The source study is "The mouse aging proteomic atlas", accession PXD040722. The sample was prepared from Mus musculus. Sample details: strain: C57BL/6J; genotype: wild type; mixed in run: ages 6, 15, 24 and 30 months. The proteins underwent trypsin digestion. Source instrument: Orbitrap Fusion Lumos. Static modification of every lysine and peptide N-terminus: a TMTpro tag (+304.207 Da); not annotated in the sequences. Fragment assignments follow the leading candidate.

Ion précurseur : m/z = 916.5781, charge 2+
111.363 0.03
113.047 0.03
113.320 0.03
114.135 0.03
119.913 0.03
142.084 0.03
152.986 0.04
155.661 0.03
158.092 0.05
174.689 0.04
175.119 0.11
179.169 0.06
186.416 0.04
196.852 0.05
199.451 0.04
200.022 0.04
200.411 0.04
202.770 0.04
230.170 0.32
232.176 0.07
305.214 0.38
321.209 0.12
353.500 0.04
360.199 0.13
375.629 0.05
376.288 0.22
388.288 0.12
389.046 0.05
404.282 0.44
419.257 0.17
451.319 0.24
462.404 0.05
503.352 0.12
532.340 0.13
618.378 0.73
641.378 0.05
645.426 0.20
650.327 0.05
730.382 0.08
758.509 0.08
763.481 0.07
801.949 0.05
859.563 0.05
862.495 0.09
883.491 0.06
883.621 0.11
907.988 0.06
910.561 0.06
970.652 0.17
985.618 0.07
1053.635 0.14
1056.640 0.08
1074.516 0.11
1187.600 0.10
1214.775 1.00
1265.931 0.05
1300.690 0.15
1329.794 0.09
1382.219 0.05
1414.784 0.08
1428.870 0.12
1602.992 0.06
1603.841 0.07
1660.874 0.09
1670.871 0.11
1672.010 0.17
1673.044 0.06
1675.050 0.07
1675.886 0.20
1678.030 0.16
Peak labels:
cleaved tag 305.214
a1 376.288
b1 404.282
y1 451.319
b2 503.352
b3 618.378
b5 862.495
y2 883.621
y3 970.652
y5 1214.775
y6 1329.794
y7 1428.870
Peptide call: VVDPFSKK
Conf.: confident, 98%
Modified residues: only the fixed ones
Elemental formula: C67[13C]21H145N13[15N]6O21
Monoisotopic mass: 1831.1389 Da
Matched intensity: 44%
Backbone bonds with an ion: 6 of 7